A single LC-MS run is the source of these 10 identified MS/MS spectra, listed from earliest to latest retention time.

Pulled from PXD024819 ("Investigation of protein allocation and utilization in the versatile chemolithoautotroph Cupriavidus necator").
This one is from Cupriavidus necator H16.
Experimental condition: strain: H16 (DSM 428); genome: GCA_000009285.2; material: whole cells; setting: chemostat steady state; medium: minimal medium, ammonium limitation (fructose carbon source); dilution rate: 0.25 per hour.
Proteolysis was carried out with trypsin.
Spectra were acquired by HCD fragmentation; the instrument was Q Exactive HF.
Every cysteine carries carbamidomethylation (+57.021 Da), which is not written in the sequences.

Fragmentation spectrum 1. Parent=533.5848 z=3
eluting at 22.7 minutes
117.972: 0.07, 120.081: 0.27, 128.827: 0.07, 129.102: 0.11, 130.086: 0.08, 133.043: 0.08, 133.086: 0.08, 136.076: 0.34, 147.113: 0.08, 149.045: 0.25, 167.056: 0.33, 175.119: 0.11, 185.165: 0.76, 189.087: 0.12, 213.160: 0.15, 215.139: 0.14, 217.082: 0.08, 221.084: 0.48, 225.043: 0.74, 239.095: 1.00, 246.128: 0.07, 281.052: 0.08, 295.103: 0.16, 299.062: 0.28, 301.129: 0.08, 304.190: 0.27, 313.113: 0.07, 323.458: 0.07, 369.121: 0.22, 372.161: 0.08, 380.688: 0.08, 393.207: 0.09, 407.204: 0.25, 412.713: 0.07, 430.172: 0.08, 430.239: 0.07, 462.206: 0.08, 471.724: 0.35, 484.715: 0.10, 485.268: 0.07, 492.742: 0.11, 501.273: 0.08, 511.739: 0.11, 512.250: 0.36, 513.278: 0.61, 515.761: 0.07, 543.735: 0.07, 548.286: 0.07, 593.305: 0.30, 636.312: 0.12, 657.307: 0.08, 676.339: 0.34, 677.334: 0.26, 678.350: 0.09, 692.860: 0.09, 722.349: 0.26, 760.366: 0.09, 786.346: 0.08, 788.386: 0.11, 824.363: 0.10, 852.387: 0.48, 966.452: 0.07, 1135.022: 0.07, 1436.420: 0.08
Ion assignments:
* 136.076 = immonium Y
* 175.119 = y1
* 407.204 = b7++
* 430.239 = y4-CH4SO
* 462.206 = y7++
* 471.724 = b8++
* 511.739 = y8-CH4SO++
* 512.250 = p-CH4SO+++
* 513.278 = b5
* 543.735 = y8++
* 593.305 = y5-CH4SO
* 657.307 = y5
* 676.339 = b6
* 722.349 = y6-CH4SO
* 786.346 = y6
Peptide call: RAGLDYHEYATM[Oxidation]R [fairly high]
Calculated monoisotopic mass: 1597.7307 Da
Precursor error: +1.2 ppm
Protein's organism: Cupriavidus necator

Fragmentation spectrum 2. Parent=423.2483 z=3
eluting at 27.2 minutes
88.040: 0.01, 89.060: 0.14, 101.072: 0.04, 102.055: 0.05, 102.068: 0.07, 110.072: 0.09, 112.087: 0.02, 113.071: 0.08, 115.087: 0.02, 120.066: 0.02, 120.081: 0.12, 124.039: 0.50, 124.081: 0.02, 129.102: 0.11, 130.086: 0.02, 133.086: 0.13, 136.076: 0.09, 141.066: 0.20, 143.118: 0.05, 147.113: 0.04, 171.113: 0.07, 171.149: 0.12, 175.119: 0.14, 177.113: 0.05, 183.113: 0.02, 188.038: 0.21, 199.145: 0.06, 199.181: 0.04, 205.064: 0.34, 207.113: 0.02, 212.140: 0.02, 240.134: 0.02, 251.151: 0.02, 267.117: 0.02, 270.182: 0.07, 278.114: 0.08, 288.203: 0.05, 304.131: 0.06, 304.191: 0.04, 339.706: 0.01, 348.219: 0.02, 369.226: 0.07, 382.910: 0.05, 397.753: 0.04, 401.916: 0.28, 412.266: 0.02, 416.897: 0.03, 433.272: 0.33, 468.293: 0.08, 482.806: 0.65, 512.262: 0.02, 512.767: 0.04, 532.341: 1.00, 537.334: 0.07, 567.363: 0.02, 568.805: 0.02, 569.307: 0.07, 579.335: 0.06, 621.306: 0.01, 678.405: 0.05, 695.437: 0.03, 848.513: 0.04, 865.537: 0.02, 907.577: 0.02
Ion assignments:
* 112.087 = immonium R-NH3
* 141.066 = b2-CH4SO
* 143.118 = internal VA-CO
* 171.113 = internal VA
* 171.149 = internal VV-CO
* 175.119 = y1
* 199.145 = internal VV
* 205.064 = b2
* 240.134 = b3-CH4SO
* 270.182 = internal VVA
* 304.131 = b3
* 339.706 = y6-NH3++
* 348.219 = y6++
* 369.226 = y3
* 397.753 = y7++
* 401.916 = p-CH4SO+++
* 433.272 = y8++
* 482.806 = y9++
* 532.341 = y10++
* 579.335 = y5-NH3
* 678.405 = y6-NH3
* 695.437 = y6
* 848.513 = y8-NH3
* 865.537 = y8
Peptide call: GM[Oxidation]VVAVVARPPR [high]
Calculated monoisotopic mass: 1266.7231 Da
Precursor error: +0.0 ppm
Protein's organism: Cupriavidus necator

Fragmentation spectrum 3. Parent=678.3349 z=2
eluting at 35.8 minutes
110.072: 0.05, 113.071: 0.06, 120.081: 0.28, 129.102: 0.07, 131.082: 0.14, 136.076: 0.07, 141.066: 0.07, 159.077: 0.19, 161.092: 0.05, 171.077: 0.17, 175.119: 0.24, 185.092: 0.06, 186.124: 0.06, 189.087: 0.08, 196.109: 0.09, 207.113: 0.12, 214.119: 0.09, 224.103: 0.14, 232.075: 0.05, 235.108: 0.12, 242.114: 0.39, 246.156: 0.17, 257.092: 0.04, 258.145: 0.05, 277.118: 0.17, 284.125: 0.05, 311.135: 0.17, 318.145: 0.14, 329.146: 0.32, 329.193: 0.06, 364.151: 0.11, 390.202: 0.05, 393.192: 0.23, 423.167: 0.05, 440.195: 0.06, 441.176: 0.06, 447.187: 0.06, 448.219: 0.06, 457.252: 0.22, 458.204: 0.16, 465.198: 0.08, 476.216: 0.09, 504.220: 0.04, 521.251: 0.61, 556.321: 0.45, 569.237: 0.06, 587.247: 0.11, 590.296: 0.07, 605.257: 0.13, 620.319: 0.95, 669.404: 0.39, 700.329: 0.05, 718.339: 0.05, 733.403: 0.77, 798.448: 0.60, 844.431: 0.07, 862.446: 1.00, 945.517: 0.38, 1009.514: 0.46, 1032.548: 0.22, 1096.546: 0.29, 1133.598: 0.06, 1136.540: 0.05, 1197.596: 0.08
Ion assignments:
* 120.081 = immonium F
* 131.082 = a2
* 141.066 = b2-H2O
* 159.077 = b2
* 161.092 = internal TS-CO
* 171.077 = internal TS-H2O
* 175.119 = y1
* 189.087 = internal TS
* 207.113 = internal SF-CO
* 235.108 = internal SF
* 242.114 = b3-H2O
* 246.156 = y2
* 277.118 = internal FE
* 329.146 = b4-H2O
* 329.193 = y3-CH4SO
* 364.151 = internal SFE
* 390.202 = internal FEI
* 393.192 = y3
* 457.252 = y4-CH4SO
* 465.198 = internal TSFE
* 476.216 = b5-H2O
* 504.220 = y4-NH3
* 521.251 = y4
* 556.321 = y5-CH4SO
* 590.296 = y10-H2O++
* 605.257 = b6-H2O
* 620.319 = y5
* 669.404 = y6-CH4SO
* 718.339 = b7-H2O
* 733.403 = y6
* 798.448 = y7-CH4SO
* 844.431 = y7-H2O
* 862.446 = y7
* 945.517 = y8-CH4SO
* 1009.514 = y8
* 1032.548 = y9-CH4SO
* 1096.546 = y9
* 1133.598 = y10-CH4SO
* 1197.596 = y10
Peptide call: GTTSFEIVQM[Oxidation]AR [high]
Calculated monoisotopic mass: 1354.6551 Da
Precursor error: +0.1 ppm
Protein's organism: Cupriavidus necator

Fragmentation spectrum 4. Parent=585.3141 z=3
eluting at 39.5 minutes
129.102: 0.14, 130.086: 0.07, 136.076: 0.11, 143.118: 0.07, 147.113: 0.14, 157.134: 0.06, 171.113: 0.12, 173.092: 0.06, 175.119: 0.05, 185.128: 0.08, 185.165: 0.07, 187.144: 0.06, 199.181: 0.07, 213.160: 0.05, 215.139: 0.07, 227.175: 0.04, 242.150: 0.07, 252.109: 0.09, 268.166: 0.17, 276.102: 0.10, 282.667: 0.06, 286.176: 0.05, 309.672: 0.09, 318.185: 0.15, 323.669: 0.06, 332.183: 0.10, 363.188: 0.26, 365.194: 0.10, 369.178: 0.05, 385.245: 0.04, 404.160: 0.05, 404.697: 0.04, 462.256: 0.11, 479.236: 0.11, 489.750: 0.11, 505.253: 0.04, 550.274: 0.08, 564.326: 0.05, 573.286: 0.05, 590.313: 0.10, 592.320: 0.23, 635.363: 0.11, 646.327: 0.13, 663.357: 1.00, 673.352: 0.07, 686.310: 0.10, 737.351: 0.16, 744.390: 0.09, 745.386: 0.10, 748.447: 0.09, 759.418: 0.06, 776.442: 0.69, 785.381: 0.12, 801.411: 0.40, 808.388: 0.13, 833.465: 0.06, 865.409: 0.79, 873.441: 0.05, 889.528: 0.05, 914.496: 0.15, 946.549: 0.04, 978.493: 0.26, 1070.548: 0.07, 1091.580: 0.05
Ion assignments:
* 129.102 = y1-H2O
* 130.086 = y1-NH3
* 143.118 = internal LG-CO
* 147.113 = y1
* 157.134 = internal LA-CO
* 171.113 = internal LG
* 173.092 = y3-H2O++
* 185.128 = internal LA
* 199.181 = internal IL-CO
* 227.175 = internal IL
* 242.150 = internal LGA
* 252.109 = b3
* 276.102 = internal M[Oxidation]Q
* 323.669 = b7-NH3++
* 332.183 = b7++
* 363.188 = y3
* 365.194 = b4
* 369.178 = y6++
* 404.160 = internal GAM[Oxidation]Q
* 404.697 = y7++
* 462.256 = y4
* 479.236 = b5
* 489.750 = y9++
* 564.326 = a6
* 573.286 = y5-NH3
* 590.313 = y5
* 592.320 = b6
* 635.363 = a7
* 646.327 = b7-NH3
* 663.357 = b7
* 673.352 = y6-CH4SO
* 737.351 = y6
* 744.390 = y7-CH4SO
* 748.447 = a8
* 759.418 = b8-NH3
* 776.442 = b8
* 801.411 = y8-CH4SO
* 808.388 = y7
* 865.409 = y8
* 889.528 = b9
* 914.496 = y9-CH4SO
* 946.549 = b10
* 978.493 = y9
* 1091.580 = y10
Peptide call: GGHINLAILGAM[Oxidation]QVSEK [high]
Calculated monoisotopic mass: 1752.9193 Da
Precursor error: +0.7 ppm
Protein's organism: Cupriavidus necator

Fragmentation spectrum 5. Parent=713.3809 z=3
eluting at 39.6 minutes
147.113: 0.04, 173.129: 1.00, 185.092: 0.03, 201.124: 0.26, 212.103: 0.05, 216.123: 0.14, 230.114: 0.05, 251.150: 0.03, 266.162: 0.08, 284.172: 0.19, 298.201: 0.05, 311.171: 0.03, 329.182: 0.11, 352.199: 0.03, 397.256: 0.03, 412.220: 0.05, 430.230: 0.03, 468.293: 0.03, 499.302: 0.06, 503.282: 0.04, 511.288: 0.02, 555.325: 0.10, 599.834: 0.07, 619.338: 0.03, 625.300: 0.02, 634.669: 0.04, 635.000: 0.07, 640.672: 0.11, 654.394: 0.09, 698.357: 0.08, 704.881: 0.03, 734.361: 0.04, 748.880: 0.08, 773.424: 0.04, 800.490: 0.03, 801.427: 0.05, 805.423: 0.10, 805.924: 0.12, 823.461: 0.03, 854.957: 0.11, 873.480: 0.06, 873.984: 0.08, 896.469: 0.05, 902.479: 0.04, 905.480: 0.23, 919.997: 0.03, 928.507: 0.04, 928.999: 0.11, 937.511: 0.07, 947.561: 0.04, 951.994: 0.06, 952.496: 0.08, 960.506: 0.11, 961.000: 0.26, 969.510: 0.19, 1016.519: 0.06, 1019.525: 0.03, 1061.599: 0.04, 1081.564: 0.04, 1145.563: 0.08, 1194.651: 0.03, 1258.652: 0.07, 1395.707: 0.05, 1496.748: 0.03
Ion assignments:
* 147.113 = y1
* 173.129 = a2
* 201.124 = b2
* 212.103 = internal QT-H2O
* 230.114 = internal QT
* 251.150 = internal HL
* 266.162 = y2-H2O
* 284.172 = y2
* 311.171 = b3-H2O
* 329.182 = b3
* 352.199 = internal LTH
* 397.256 = y3
* 412.220 = b4-H2O
* 430.230 = b4
* 468.293 = y4
* 511.288 = b5-H2O
* 555.325 = y5
* 654.394 = y6
* 698.357 = y12++
* 734.361 = b13-NH3++
* 748.880 = y13++
* 773.424 = y14-CH4SO++
* 801.427 = y7
* 805.423 = y14++
* 805.924 = y14++ isotope
* 854.957 = y15++
* 873.480 = y16-CH4SO++
* 873.984 = y16-CH4SO++ isotope
* 896.469 = y16-H2O++
* 902.479 = y8
* 905.480 = y16++
* 937.511 = y17-CH4SO++
* 960.506 = y17-H2O++
* 961.000 = y17-NH3++
* 969.510 = y17++
* 1016.519 = y9
* 1081.564 = y10-CH4SO
* 1145.563 = y10
* 1194.651 = y11-CH4SO
* 1258.652 = y11
* 1395.707 = y12
* 1496.748 = y13
Peptide call: TVQTVLTHLENTM[Oxidation]VSAIHK [high]
Calculated monoisotopic mass: 2137.1201 Da
Precursor error: +0.3 ppm
Protein's organism: Cupriavidus necator

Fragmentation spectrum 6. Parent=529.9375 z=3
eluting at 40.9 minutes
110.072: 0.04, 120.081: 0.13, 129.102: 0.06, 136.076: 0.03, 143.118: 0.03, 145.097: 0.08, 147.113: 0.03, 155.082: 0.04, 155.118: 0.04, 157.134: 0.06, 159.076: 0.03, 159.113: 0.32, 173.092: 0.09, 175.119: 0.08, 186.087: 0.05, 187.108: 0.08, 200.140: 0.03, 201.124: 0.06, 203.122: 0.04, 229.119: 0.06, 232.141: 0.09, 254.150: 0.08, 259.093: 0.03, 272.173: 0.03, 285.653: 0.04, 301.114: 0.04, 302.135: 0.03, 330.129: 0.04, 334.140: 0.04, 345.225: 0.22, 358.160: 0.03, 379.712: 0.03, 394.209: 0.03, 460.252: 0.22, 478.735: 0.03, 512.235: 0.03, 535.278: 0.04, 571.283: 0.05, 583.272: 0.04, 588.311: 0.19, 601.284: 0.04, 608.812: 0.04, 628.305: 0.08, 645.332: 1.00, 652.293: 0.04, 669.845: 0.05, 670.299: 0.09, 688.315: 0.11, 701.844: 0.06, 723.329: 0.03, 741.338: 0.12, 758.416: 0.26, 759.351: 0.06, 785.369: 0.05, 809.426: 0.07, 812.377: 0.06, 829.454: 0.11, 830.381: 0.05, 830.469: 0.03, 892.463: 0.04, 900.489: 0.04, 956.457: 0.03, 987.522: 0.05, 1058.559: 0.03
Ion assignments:
* 145.097 = a2
* 155.082 = b2-H2O
* 159.076 = internal AS
* 173.092 = b2
* 175.119 = y1
* 186.087 = internal GQ
* 201.124 = internal TV
* 229.119 = internal VE
* 232.141 = y2
* 254.150 = b3-H2O
* 259.093 = internal EE
* 285.653 = y5-H2O++
* 301.114 = internal GQD
* 330.129 = internal EEA
* 345.225 = y3
* 358.160 = internal VEE
* 379.712 = y7++
* 460.252 = y4
* 512.235 = b5-H2O
* 571.283 = y5-NH3
* 583.272 = b6-H2O
* 588.311 = y5
* 601.284 = b6
* 628.305 = y6-NH3
* 645.332 = y6
* 670.299 = b7-H2O
* 688.315 = b7
* 741.338 = b8-H2O
* 758.416 = y7
* 759.351 = b8
* 812.377 = b9-H2O
* 829.454 = y8
* 900.489 = y9
* 987.522 = y10
* 1058.559 = y11
Peptide call: ATVEEASAALGQDLGR [high]
Calculated monoisotopic mass: 1586.7900 Da
Precursor error: +0.4 ppm
Protein's organism: Cupriavidus necator

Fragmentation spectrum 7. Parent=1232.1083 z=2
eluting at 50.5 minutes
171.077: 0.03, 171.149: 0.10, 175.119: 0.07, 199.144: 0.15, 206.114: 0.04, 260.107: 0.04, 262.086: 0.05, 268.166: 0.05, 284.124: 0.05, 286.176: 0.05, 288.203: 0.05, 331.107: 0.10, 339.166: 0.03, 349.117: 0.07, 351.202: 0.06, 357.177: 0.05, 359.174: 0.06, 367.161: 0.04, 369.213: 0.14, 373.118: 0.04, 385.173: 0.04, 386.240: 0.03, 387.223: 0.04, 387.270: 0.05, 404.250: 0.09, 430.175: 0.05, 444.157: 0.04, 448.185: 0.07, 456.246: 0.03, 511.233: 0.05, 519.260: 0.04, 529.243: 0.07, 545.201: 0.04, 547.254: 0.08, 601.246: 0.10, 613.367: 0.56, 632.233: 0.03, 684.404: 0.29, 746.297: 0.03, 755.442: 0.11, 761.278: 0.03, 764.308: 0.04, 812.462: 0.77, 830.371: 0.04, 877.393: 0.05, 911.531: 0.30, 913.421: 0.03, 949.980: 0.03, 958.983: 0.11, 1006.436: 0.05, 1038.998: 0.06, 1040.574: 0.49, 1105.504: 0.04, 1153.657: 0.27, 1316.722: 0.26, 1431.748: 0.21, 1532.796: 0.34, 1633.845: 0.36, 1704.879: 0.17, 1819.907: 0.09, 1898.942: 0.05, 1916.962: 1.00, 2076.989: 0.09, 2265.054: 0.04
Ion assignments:
* 171.149 = a2
* 175.119 = y1
* 199.144 = b2
* 262.086 = internal TC
* 268.166 = b3-H2O
* 284.124 = internal PDA
* 286.176 = b3
* 288.203 = y2
* 331.107 = internal STC-H2O
* 349.117 = internal STC
* 357.177 = internal EVGA
* 369.213 = b4-H2O
* 373.118 = internal CPD
* 385.173 = internal PDAT
* 387.223 = b4
* 387.270 = y3
* 444.157 = internal CPDA
* 448.185 = internal VSTC
* 519.260 = a5
* 529.243 = b5-H2O
* 547.254 = b5
* 601.246 = internal PDATTD
* 613.367 = y5
* 684.404 = y6
* 755.442 = y7
* 812.462 = y8
* 830.371 = b8
* 911.531 = y9
* 949.980 = y18-H2O++
* 958.983 = y18++
* 1038.998 = y19++
* 1040.574 = y10
* 1153.657 = y11
* 1316.722 = y12
* 1431.748 = y13
* 1532.796 = y14
* 1633.845 = y15
* 1704.879 = y16
* 1819.907 = y17
* 1898.942 = y18-H2O
* 1916.962 = y18
* 2076.989 = y19
* 2265.054 = y21
Peptide call: VVSTCPDATTDYIEVGAAPEVLR [high]
Calculated monoisotopic mass: 2462.1999 Da
Precursor error: +0.9 ppm
Protein's organism: Cupriavidus necator

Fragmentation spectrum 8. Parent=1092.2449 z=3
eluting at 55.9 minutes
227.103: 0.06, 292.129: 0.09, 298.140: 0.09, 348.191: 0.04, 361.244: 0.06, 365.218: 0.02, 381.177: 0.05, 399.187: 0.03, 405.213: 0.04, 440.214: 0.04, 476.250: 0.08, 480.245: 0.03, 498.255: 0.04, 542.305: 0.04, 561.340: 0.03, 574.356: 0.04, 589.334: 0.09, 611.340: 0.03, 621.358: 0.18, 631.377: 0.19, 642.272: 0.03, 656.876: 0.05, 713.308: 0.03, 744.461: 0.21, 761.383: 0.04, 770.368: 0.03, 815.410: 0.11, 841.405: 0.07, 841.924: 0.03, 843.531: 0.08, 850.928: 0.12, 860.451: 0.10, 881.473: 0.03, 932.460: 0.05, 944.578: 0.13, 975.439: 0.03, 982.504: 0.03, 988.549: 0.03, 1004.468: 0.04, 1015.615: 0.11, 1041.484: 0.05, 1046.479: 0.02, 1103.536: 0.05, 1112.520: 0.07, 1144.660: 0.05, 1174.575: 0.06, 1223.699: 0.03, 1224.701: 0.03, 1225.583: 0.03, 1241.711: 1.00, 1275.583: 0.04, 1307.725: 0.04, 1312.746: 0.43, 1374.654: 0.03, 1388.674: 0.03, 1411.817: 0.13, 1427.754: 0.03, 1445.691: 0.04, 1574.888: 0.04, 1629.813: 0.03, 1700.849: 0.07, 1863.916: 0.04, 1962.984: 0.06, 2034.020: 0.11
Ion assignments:
* 227.103 = internal PE
* 292.129 = internal YQ
* 298.140 = internal APE
* 348.191 = b3
* 361.244 = y3
* 399.187 = internal PEAT
* 405.213 = internal LYQ
* 440.214 = internal PNID
* 476.250 = b4
* 498.255 = internal PEATV
* 561.340 = a5
* 574.356 = y5
* 589.334 = b5
* 611.340 = internal PEATVI
* 621.358 = y12++
* 631.377 = y6
* 642.272 = internal PNIDSD
* 744.461 = y7
* 761.383 = b7
* 815.410 = b15++
* 841.924 = b16-H2O++
* 843.531 = y8
* 850.928 = b16++
* 860.451 = b8
* 932.460 = b17++
* 944.578 = y9
* 988.549 = b9
* 1015.615 = y10
* 1144.660 = y11
* 1223.699 = y12-H2O
* 1224.701 = y12-H2O isotope
* 1241.711 = y12
* 1411.817 = y14
* 1427.754 = b13
* 1574.888 = y15
* 1629.813 = b15
* 1700.849 = b16
* 1863.916 = b17
* 1962.984 = b18
* 2034.020 = b19
Peptide call: ALYQLGDVKPNIDSDAYVAPEATVIGNVTLK [high]
Calculated monoisotopic mass: 3273.7133 Da
Precursor error: -0.1 ppm
Protein's organism: Cupriavidus necator

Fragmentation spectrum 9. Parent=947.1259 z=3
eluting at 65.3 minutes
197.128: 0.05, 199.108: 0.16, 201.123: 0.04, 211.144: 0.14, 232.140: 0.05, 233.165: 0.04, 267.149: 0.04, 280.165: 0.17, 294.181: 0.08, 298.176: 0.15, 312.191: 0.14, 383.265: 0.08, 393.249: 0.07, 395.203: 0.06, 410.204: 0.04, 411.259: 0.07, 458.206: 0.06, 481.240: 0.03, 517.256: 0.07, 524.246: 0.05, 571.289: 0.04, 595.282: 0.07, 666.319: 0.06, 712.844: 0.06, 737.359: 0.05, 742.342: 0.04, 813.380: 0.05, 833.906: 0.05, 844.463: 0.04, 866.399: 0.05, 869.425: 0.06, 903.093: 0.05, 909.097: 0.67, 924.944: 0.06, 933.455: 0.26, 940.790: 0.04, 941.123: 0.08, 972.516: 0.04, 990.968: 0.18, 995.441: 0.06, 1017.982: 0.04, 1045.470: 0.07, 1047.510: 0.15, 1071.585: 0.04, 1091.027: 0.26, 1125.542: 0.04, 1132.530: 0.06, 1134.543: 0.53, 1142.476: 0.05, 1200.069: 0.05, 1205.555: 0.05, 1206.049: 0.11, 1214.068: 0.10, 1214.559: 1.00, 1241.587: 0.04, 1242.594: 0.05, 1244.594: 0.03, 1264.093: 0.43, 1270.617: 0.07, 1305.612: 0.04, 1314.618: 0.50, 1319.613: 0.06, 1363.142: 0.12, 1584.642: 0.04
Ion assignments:
* 232.140 = y2
* 233.165 = a2
* 395.203 = y3
* 524.246 = y4
* 595.282 = y5
* 666.319 = y6
* 737.359 = y7
* 844.463 = b8
* 866.399 = y8
* 941.123 = p-H2O+++
* 972.516 = b10
* 995.441 = y9
* 1071.585 = b11
* 1142.476 = y10
Peptide call: LFEAAAQLGAVLAGADAQM[Oxidation]EEAAAEYGR [fairly high]
Calculated monoisotopic mass: 2838.3494 Da
Precursor error: +2.3 ppm

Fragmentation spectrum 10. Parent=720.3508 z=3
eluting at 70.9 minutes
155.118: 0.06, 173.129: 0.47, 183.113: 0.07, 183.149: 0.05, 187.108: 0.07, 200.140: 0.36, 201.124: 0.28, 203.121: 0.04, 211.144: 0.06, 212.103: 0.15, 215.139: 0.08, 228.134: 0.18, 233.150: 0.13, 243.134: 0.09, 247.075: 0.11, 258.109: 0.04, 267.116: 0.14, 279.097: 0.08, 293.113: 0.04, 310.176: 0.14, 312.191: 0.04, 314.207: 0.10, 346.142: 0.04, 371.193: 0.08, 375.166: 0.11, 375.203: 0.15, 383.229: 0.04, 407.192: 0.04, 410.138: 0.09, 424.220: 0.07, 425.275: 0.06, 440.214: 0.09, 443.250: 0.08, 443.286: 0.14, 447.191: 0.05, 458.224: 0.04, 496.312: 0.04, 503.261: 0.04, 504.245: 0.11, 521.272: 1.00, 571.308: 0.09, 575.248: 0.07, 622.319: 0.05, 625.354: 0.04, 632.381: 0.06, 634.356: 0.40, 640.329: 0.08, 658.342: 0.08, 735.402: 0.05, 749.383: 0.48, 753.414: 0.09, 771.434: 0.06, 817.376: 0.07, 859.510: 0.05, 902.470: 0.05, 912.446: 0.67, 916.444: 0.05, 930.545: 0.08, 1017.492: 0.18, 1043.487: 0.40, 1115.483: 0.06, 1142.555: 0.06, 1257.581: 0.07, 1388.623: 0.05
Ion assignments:
* 173.129 = a2
* 183.113 = b2-H2O
* 183.149 = internal LP-CO
* 201.124 = b2
* 211.144 = internal LP
* 212.103 = internal PN
* 215.139 = internal LE-CO
* 243.134 = internal LE
* 247.075 = internal MD
* 258.109 = internal EQ
* 279.097 = internal YD
* 310.176 = y2
* 314.207 = b3
* 346.142 = internal MDV
* 371.193 = internal LEQ
* 375.166 = internal PNY
* 407.192 = y3-NH3
* 410.138 = internal MYD
* 424.220 = y3
* 440.214 = internal DLPN
* 443.250 = b4
* 447.191 = internal SLMD
* 458.224 = internal LEQS
* 503.261 = y4-H2O
* 504.245 = y4-NH3
* 521.272 = y4
* 571.308 = b5
* 634.356 = y5
* 640.329 = b6-H2O
* 658.342 = b6
* 749.383 = y6
* 753.414 = b7-H2O
* 902.470 = b8
* 912.446 = y7
* 1017.492 = b9
* 1043.487 = y8
* 1142.555 = y9
* 1257.581 = y10
* 1388.623 = y11
Peptide call: SILEQSLMDVMYDLPNYK [high]
Calculated monoisotopic mass: 2158.0326 Da
Precursor error: -1.0 ppm
Protein's organism: Cupriavidus necator